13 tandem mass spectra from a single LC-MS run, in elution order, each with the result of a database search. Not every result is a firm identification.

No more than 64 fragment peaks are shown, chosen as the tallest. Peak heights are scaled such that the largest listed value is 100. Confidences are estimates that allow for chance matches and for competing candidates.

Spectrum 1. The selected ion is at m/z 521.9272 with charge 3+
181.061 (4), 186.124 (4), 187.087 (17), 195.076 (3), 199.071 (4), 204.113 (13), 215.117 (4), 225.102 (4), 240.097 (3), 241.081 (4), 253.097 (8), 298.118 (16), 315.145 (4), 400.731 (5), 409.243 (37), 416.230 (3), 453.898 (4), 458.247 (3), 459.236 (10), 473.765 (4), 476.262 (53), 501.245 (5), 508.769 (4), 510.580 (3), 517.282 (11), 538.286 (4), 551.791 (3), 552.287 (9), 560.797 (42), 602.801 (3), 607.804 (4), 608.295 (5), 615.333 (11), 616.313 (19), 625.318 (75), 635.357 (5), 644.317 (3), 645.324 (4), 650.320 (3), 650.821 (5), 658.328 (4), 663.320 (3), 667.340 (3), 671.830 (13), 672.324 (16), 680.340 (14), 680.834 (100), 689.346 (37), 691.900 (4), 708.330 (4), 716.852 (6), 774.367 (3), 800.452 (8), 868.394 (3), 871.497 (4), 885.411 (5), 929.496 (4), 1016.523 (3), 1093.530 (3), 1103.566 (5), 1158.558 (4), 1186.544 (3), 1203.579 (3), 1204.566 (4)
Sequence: WQESSEK(+57.02)RPGFR (confidence 0.75)
Ions assigned:
b2-NH3	298.118
b2	315.145
y6-NH3++	400.731
y6++	409.243
y4-H2O	458.247
y4-NH3	459.236
y7++	473.765
y4	476.262
y8-NH3++	508.769
y8++	517.282
y9-H2O++	551.791
y9-NH3++	552.287
y9++	560.797
y5-NH3	615.333
y10-H2O++	616.313
y10++	625.318
y11-H2O++	680.340
y11-NH3++	680.834
y11++	689.346
y6-NH3	800.452
y7-NH3	929.496
y8-NH3	1016.523
y9-NH3	1103.566

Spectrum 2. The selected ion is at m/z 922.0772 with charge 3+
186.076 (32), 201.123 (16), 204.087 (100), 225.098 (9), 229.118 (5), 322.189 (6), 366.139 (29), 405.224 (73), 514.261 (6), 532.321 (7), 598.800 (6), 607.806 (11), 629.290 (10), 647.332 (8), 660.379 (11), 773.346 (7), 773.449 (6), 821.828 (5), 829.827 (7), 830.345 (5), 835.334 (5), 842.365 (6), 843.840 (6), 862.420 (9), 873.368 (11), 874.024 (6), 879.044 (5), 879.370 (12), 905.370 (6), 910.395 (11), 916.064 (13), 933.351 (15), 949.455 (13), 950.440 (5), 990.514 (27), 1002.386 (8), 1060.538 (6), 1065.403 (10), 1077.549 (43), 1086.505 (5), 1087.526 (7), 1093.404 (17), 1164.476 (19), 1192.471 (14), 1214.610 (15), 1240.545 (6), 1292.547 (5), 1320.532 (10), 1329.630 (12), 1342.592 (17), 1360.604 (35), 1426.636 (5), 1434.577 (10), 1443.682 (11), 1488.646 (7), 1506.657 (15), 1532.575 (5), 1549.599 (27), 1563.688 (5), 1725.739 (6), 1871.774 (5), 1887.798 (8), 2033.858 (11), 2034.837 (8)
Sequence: DLERDSGC(+57.02)C(+57.02)VQNDHSGC(+57.02)IQTQRK with an M+1 precursor (confidence 0.99)
Ions assigned:
a2	201.123
b2	229.118
b4	514.261
y4	532.321
y10-H2O++	598.800
y10++	607.806
b5	629.290
y5	660.379
b7	773.346
b14++	843.840
p-NH3+++	916.064
y8	990.514
a9	1065.403
y9	1077.549
b9	1093.404
a10	1164.476
b10	1192.471
y10	1214.610
b11	1320.532
y11	1329.630
y12-NH3	1426.636
b12	1434.577
y12	1443.682
b13-NH3	1532.575
b13	1549.599

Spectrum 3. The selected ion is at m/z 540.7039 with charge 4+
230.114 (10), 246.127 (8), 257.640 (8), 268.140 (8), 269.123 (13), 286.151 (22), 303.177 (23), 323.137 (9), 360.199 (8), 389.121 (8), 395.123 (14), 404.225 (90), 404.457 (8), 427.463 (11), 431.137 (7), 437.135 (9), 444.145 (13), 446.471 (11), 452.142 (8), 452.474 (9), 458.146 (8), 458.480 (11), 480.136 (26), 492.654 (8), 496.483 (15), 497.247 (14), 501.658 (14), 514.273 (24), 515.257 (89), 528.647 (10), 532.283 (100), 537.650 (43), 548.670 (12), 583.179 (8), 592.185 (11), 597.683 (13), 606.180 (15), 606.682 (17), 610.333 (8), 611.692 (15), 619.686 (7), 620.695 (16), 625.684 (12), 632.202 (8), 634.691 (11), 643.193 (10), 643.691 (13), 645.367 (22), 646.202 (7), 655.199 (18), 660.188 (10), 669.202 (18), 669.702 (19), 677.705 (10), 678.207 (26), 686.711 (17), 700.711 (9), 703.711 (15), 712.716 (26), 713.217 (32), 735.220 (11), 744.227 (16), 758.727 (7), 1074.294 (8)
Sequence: DSGC(+57.02)C(+57.02)VQNDHSGC(+57.02)IQTQR and a calcium ion in place of two protons (+37.947 Da), position not fixed by the fragments (confidence 0.40)
Ions assigned:
QT internal	230.114
y4-H2O++	257.640
y2-NH3	286.151
y2	303.177
y3	404.225
y4-H2O	514.273
y4-NH3	515.257
y4	532.283
b10++	606.180
b10++ iso1	606.682
y5	645.367
b12-H2O++	669.202
b12-H2O++ iso1	669.702
b12++	678.207
b9	1074.294

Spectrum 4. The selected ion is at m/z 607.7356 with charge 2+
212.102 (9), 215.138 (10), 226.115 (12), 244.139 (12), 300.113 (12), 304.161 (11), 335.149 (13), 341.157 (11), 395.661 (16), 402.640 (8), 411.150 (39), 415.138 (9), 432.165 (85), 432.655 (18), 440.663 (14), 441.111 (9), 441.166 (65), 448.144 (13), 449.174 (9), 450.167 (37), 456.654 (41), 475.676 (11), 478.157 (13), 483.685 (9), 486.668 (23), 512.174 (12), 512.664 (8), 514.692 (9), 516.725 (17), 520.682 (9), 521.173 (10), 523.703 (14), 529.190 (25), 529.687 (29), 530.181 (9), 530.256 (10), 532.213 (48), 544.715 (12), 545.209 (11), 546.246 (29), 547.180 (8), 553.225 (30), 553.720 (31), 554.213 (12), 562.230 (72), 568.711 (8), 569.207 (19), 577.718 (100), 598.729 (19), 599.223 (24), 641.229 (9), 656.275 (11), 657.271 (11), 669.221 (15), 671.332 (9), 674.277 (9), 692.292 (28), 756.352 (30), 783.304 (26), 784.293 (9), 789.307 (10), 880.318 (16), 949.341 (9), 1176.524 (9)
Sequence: no peptide assigned

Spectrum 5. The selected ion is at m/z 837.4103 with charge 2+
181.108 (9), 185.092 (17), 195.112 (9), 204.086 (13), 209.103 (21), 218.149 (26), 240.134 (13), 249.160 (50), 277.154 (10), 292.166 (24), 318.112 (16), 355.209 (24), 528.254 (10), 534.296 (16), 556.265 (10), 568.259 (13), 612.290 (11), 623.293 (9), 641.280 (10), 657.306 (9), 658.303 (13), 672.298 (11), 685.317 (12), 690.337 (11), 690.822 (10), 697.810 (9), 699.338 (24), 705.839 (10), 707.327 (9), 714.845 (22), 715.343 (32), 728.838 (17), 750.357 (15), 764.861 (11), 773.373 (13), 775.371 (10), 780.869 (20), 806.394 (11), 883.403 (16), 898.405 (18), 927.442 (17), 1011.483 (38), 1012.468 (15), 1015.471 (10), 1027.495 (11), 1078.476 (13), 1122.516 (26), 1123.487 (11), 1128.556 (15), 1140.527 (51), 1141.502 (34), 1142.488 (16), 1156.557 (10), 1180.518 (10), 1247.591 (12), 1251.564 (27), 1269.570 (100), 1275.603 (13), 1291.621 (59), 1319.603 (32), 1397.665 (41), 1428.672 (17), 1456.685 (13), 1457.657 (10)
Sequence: LYKEELEQTYHAK, carrying a sodium ion in place of a proton (+21.982 Da) at an undetermined site (confidence 0.90)
Ions assigned:
HA-CO internal	181.108
HA internal	209.103
y2	218.149
a2	249.160
b2	277.154
YK internal	292.166
y3	355.209
b8++	528.254
b4	534.296
y11-H2O++	690.337
y11-NH3++	690.822
y11++	699.338
b11++	728.838
y12++	780.869
y7	898.405
b7	927.442
y8	1011.483
y9-H2O	1122.516
a9	1128.556
y9	1140.527
b9	1156.557
y10-H2O	1251.564
y10	1269.570
a10	1291.621
b10	1319.603
y11	1397.665
a11	1428.672
b11	1456.685

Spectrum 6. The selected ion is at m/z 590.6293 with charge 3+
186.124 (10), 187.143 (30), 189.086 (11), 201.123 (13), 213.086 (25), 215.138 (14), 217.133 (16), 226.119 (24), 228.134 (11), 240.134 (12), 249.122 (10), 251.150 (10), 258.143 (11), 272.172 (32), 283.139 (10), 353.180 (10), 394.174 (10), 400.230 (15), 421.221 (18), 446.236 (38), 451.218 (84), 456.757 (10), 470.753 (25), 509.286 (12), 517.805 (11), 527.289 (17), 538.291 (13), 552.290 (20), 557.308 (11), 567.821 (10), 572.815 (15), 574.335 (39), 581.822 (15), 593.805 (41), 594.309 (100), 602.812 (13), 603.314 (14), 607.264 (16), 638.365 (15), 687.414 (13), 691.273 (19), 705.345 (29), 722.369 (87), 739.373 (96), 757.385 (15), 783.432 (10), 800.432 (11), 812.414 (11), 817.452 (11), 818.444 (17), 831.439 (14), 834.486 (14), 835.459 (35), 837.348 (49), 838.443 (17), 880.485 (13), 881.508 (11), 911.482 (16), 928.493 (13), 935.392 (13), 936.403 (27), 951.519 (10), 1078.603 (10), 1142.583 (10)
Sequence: TGDKEC(+57.02)PFFIKGNQK with an M+1 precursor (confidence 0.90)
Ions assigned:
y2-NH3	258.143
y4	446.236
y5-NH3	557.308
y5	574.335
y6	687.414
b6	691.273
y7-NH3	817.452
y7	834.486
b8	935.392
b8 iso1	936.403
y9	1078.603

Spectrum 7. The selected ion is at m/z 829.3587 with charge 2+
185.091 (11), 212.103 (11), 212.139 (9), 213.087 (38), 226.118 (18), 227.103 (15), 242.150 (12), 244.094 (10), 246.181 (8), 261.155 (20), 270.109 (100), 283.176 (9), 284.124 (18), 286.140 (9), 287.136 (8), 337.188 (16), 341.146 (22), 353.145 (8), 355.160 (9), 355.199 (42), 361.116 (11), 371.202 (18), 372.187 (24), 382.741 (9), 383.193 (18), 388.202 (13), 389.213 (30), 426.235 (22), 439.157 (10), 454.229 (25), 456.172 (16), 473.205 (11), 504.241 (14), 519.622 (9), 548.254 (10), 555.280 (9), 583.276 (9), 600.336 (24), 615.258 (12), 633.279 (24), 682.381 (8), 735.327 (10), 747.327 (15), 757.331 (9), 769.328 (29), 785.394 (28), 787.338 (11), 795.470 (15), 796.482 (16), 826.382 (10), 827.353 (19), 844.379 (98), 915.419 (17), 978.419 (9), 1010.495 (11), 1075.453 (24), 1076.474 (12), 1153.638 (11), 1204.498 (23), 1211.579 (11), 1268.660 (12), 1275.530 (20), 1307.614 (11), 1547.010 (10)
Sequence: PDGLAEC(+57.02)APNEDQGGK (confidence 0.99)
Ions assigned:
a2	185.091
PN internal	212.103
b2	213.087
GLA internal	242.150
NE internal	244.094
y3	261.155
b3	270.109
DGL internal	286.140
PNE internal	341.146
a4	355.199
AEC(+57.02) internal	361.116
y4-H2O	371.202
y4-NH3	372.187
b4	383.193
y4	389.213
a5	426.235
b5	454.229
PNED internal	456.172
y5	504.241
a6	555.280
b6	583.276
y6	633.279
y7	747.327
y8-NH3	827.353
y8	844.379
y9	915.419
y10	1075.453
y11	1204.498
y12	1275.530

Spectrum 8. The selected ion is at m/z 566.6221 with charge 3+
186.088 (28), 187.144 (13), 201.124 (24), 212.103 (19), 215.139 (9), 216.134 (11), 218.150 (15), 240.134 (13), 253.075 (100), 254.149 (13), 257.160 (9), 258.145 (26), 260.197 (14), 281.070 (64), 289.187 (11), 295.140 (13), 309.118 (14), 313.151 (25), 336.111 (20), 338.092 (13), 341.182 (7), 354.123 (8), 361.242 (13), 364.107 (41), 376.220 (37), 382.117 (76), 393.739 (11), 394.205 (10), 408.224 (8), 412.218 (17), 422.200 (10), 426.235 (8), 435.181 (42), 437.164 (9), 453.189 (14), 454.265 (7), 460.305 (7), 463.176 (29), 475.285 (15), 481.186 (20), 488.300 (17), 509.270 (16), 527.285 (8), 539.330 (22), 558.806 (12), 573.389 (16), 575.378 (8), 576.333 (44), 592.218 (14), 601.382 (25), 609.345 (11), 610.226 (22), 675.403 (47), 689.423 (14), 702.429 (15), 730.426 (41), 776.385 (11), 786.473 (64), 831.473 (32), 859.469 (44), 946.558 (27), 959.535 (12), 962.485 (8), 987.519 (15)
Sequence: C(+39.99)HTVESSKPNTLTLK (confidence 0.75)
Ions assigned:
a2	253.075
y2	260.197
b2	281.070
PNT-H2O internal	295.140
PNT internal	313.151
a3	354.123
y3	361.242
b3-H2O	364.107
b3	382.117
y7++	393.739
PNTL internal	426.235
a4	453.189
b4-H2O	463.176
b4	481.186
PNTLT internal	527.285
y5	575.378
b5-H2O	592.218
y11++	609.345
b5	610.226
y6	689.423
b14++	776.385
y7	786.473

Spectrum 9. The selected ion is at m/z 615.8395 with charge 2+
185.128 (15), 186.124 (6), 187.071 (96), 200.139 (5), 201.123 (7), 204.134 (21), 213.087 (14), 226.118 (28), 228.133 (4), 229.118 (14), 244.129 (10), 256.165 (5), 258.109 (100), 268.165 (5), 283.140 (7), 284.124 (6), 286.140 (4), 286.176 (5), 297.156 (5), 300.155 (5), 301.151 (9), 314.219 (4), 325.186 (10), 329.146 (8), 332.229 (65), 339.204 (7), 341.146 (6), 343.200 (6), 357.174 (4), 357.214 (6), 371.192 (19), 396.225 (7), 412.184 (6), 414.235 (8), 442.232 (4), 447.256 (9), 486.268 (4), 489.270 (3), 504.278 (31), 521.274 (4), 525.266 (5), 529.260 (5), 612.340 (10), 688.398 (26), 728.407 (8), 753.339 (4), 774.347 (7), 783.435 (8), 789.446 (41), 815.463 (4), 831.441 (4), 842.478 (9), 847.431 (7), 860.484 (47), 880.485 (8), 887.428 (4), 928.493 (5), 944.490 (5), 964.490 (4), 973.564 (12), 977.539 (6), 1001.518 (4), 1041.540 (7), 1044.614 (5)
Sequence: DAALATALGDKK(+57.02) (confidence 0.50); alternatively DAALATALGDK(+57.02)K (confidence 0.20)
Ions assigned (first sequence):
AL internal	185.128
y1-H2O	186.124
b2	187.071
y1	204.134
DK internal	244.129
AAL internal	256.165
b3	258.109
LAT-H2O internal	268.165
LGD internal	286.140
LAT internal	286.176
GDK internal	301.151
y2-H2O	314.219
y2	332.229
a4	343.200
ALGD internal	357.174
ALAT internal	357.214
b4	371.192
a5	414.235
b5	442.232
y3	447.256
y4-H2O	486.268
y4	504.278
b6-H2O	525.266
y6	688.398
y7	789.446
y8-H2O	842.478
y8	860.484
y9	973.564
y10	1044.614

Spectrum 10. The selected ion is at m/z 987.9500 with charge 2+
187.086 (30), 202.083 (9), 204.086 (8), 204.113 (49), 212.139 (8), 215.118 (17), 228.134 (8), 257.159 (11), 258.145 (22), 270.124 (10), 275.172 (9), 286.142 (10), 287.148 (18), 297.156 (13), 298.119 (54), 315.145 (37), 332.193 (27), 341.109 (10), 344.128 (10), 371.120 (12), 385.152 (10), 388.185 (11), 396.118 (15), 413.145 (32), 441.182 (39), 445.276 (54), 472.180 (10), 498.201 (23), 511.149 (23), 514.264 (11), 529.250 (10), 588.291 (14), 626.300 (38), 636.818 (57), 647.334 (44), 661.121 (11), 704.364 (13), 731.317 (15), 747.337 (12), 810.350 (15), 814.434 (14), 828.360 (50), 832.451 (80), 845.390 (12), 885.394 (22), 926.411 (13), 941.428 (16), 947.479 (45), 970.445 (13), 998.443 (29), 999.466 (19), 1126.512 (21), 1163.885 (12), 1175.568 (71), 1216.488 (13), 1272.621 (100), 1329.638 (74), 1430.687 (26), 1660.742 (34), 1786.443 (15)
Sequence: WQDDTGPPMDK(+57.02)SDLGQK (confidence 0.70)
Ions assigned:
y2-H2O	257.159
y2-NH3	258.145
y2	275.172
DLG internal	286.142
a2	287.148
b2-NH3	298.119
b2	315.145
y3	332.193
PMD internal	344.128
DK(+57.02)S internal	388.185
b3-NH3	413.145
PPMD internal	441.182
y4	445.276
y10++	588.291
y11++	636.818
y6	647.334
y7-H2O	814.434
y7	832.451
y8	947.479
y10	1175.568
y11	1272.621
y12	1329.638
y13	1430.687
y15	1660.742

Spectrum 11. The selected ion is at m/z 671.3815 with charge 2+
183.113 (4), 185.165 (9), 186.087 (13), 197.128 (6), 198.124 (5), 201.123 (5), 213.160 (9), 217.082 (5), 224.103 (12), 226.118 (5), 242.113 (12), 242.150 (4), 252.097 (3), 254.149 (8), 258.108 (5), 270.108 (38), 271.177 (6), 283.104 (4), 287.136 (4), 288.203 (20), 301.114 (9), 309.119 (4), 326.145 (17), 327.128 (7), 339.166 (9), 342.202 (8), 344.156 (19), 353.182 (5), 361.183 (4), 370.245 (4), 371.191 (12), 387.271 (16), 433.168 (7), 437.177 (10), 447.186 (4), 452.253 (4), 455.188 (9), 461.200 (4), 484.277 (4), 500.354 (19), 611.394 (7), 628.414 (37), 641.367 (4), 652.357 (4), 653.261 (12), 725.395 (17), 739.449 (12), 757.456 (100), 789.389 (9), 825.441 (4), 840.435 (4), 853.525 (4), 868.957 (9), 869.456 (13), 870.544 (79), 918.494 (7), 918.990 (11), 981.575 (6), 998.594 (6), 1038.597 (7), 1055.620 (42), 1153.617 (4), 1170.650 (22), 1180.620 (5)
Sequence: (+43.01)-KDGQIEQLVLR (confidence 0.85)
Ions assigned:
LV-CO internal	185.165
GQ internal	186.087
LV internal	213.160
QI internal	242.150
EQ internal	258.108
b2-NH3	270.108
y2-NH3	271.177
b2	287.136
y2	288.203
DGQ internal	301.114
b3-H2O	326.145
b3-NH3	327.128
b3	344.156
QIE-H2O internal	353.182
y3-NH3	370.245
QIE internal	371.191
y3	387.271
b4-NH3	455.188
IEQL internal	484.277
y4	500.354
y5	628.414
y6-H2O	739.449
y6	757.456
y7	870.544
y8-NH3	981.575
y8	998.594
y9-NH3	1038.597
y9	1055.620
y10-NH3	1153.617
y10	1170.650

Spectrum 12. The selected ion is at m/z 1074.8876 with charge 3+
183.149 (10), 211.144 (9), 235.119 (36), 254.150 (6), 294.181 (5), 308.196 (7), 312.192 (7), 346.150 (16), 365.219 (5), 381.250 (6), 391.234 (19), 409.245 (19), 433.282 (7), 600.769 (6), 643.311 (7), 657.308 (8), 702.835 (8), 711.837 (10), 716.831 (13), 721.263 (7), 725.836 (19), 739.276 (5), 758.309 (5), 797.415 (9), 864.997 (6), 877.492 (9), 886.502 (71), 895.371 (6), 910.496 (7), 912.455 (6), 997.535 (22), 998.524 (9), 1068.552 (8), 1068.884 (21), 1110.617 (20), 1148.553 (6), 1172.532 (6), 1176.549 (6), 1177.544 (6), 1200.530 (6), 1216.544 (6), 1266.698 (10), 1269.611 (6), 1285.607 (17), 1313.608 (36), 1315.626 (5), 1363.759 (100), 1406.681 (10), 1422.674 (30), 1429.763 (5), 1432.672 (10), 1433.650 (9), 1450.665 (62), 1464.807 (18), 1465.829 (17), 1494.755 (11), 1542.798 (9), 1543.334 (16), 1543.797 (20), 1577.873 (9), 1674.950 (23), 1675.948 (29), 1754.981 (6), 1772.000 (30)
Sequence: HPEEMDRPHAP(+15.99)HPPLTPGVLSLTSFTSVR with an M+1 precursor (confidence 0.50); alternatively HPEEMDRPHAPH(+15.99)PPLTPGVLSLTSFTSVR with an M+1 precursor (confidence 0.45)
Ions assigned (first sequence):
PL-CO internal	183.149
PL internal	211.144
b2	235.119
PGV internal	254.150
PLT-H2O internal	294.181
PPL internal	308.196
PLT internal	312.192
b3-H2O	346.150
PPLT internal	409.245
b10++	600.769
b6-H2O	721.263
b6	739.276
y7	797.415
y17-H2O++	877.492
y17++	886.502
b7	895.371
y8	910.496
y9	997.535
p-H2O+++	1068.552
p-NH3+++	1068.884
y10	1110.617
a10	1172.532
b10	1200.530
y12	1266.698
y13	1363.759
b26-NH3++	1422.674
y26++	1429.763
y14	1464.807
y28++	1542.798
y15	1577.873
y16	1674.950
y16 iso1	1675.948
y17-NH3	1754.981
y17	1772.000

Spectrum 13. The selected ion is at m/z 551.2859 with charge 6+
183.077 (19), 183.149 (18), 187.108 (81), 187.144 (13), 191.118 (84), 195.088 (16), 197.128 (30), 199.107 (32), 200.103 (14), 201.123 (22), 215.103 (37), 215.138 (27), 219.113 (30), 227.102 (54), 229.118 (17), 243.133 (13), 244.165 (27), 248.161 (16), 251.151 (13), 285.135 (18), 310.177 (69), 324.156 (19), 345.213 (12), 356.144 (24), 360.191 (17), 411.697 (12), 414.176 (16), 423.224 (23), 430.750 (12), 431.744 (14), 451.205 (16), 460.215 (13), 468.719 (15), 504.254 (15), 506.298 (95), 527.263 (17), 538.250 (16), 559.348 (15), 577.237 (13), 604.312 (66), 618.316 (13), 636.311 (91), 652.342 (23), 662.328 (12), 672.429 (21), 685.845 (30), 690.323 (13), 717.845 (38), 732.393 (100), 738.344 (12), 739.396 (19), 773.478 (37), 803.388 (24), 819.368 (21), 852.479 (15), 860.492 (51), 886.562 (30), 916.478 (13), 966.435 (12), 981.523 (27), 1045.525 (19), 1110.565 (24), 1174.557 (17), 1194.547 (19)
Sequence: AQGHGAKGDNVYEFHLEFLDLVKPEPVYK with an M+2 precursor (confidence 0.85)
Ions assigned:
b2-NH3	183.077
b2	200.103
y2	310.177
PEP internal	324.156
PVY internal	360.191
b9++	411.697
EFH internal	414.176
PEPV internal	423.224
y7++	430.750
b5	451.205
b10++	468.719
y4	506.298
EFHL internal	527.263
YEFH internal	577.237
y5-NH3	618.316
y6	732.393
y7	860.492

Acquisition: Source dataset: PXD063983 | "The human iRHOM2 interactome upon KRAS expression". Material from Homo sapiens was analysed. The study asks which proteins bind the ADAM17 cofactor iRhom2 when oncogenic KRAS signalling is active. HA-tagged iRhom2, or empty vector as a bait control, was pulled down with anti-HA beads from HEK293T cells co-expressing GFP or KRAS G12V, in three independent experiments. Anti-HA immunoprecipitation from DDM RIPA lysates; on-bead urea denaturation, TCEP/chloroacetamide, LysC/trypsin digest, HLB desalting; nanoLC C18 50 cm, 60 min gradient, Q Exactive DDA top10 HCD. Conditions of this sample: material: cells (anti-HA immunoprecipitate); genotype: HA-iRhom2 wild type; treatment: KRAS G12V expression; medium: DMEM high glucose with 10% FBS; extract: anti-HA pull-down, on-bead tryptic digest. Protease: trypsin. Fragment spectra were generated by HCD and measured on Q Exactive.